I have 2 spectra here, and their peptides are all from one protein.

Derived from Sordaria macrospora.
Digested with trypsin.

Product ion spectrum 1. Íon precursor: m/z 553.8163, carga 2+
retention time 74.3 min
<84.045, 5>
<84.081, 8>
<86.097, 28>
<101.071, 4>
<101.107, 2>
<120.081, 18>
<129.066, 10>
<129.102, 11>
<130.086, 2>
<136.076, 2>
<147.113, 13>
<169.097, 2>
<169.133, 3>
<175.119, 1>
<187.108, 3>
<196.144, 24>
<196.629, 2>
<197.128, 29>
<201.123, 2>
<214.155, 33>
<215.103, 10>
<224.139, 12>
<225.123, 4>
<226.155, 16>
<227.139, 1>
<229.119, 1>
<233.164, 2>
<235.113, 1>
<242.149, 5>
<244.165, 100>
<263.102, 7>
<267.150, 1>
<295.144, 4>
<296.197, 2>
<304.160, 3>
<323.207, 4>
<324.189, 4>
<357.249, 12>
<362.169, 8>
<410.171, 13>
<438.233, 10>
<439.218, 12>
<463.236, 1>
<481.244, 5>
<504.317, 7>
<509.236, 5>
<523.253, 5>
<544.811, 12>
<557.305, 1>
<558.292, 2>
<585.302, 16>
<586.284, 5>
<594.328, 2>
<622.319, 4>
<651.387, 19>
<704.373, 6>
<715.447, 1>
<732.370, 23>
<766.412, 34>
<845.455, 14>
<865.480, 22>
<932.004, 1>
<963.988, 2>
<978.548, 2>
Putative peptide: QIVDFFLPK
Assignment confidence: 99%
Peak assignments:
<84.045, 5> Q-NH3 immonium
<84.081, 8> K-NH3 immonium
<86.097, 28> L/I immonium
<101.071, 4> a1
<101.107, 2> K immonium
<120.081, 18> F immonium
<129.066, 10> n/a
<129.102, 11> y1-H2O
<130.086, 2> y1-NH3
<136.076, 2> n/a
<147.113, 13> y1
<169.097, 2> n/a
<169.133, 3> n/a
<175.119, 1> n/a
<187.108, 3> internal VD-CO
<196.144, 24> n/a
<196.629, 2> n/a
<197.128, 29> n/a
<201.123, 2> n/a
<214.155, 33> a2
<215.103, 10> internal VD
<224.139, 12> b2-H2O
<225.123, 4> b2-NH3
<226.155, 16> y2-H2O
<227.139, 1> y2-NH3
<229.119, 1> n/a
<233.164, 2> n/a
<235.113, 1> n/a
<242.149, 5> b2
<244.165, 100> y2
<263.102, 7> internal DF
<267.150, 1> internal FF-CO
<295.144, 4> internal FF
<296.197, 2> n/a
<304.160, 3> n/a
<323.207, 4> b3-H2O
<324.189, 4> b3-NH3
<357.249, 12> y3
<362.169, 8> internal VDF
<410.171, 13> internal DFF
<438.233, 10> b4-H2O
<439.218, 12> b4-NH3
<463.236, 1> n/a
<481.244, 5> n/a
<504.317, 7> y4
<509.236, 5> internal VDFF
<523.253, 5> internal DFFL
<544.811, 12> parent-H2O++
<557.305, 1> n/a
<558.292, 2> n/a
<585.302, 16> b5-H2O
<586.284, 5> b5-NH3
<594.328, 2> n/a
<622.319, 4> n/a
<651.387, 19> y5
<704.373, 6> n/a
<715.447, 1> n/a
<732.370, 23> b6-H2O
<766.412, 34> y6
<845.455, 14> b7-H2O
<865.480, 22> y7
<932.004, 1> n/a
<963.988, 2> n/a
<978.548, 2> n/a

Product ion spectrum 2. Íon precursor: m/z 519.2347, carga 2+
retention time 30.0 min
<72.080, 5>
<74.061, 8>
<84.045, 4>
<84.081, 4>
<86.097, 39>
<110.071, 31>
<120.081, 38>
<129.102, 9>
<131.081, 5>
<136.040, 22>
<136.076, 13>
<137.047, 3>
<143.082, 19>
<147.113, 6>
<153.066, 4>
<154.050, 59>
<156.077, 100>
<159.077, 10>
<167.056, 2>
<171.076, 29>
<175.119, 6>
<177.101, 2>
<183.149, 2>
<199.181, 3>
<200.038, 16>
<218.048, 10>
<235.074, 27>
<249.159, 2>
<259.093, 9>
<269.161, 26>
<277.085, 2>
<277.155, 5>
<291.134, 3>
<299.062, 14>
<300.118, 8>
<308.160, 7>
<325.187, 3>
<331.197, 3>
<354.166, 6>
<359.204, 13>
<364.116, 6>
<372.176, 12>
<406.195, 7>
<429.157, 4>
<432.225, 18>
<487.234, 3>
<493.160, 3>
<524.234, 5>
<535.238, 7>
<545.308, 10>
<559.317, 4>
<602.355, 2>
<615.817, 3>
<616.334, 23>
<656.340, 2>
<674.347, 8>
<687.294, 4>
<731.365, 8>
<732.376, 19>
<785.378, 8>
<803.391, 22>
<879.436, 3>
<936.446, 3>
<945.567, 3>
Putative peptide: SM[Oxidation]EEIYLH
Assignment confidence: 99%
Peak assignments:
<72.080, 5> n/a
<74.061, 8> n/a
<84.045, 4> E-H2O immonium
<84.081, 4> n/a
<86.097, 39> L/I immonium
<110.071, 31> H immonium
<120.081, 38> n/a
<129.102, 9> n/a
<131.081, 5> n/a
<136.040, 22> n/a
<136.076, 13> Y immonium
<137.047, 3> n/a
<143.082, 19> n/a
<147.113, 6> n/a
<153.066, 4> n/a
<154.050, 59> n/a
<156.077, 100> y1
<159.077, 10> n/a
<167.056, 2> n/a
<171.076, 29> b2-CH4SO
<175.119, 6> n/a
<177.101, 2> n/a
<183.149, 2> n/a
<199.181, 3> n/a
<200.038, 16> n/a
<218.048, 10> n/a
<235.074, 27> b2
<249.159, 2> internal IY-CO
<259.093, 9> internal EE
<269.161, 26> y2
<277.085, 2> internal M[Oxidation]E
<277.155, 5> internal IY
<291.134, 3> n/a
<299.062, 14> n/a
<300.118, 8> b3-CH4SO
<308.160, 7> n/a
<325.187, 3> n/a
<331.197, 3> n/a
<354.166, 6> internal EEI-H2O
<359.204, 13> n/a
<364.116, 6> b3
<372.176, 12> internal EEI
<406.195, 7> internal EIY
<429.157, 4> n/a
<432.225, 18> y3
<487.234, 3> parent-CH4SO++
<493.160, 3> b4
<524.234, 5> n/a
<535.238, 7> internal EEIY
<545.308, 10> y4
<559.317, 4> n/a
<602.355, 2> n/a
<615.817, 3> n/a
<616.334, 23> n/a
<656.340, 2> y5-H2O
<674.347, 8> y5
<687.294, 4> n/a
<731.365, 8> n/a
<732.376, 19> n/a
<785.378, 8> y6-H2O
<803.391, 22> y6
<879.436, 3> n/a
<936.446, 3> n/a
<945.567, 3> n/a

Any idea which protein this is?
Small ribosomal subunit protein uS5 (SMACR_07419, A0A8S8ZMB3).

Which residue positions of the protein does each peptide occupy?
SMEEIYLH (62-69), QIVDFFLPK (77-85).

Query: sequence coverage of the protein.
The peptides cover 17 of the 265 residues, i.e. 6%.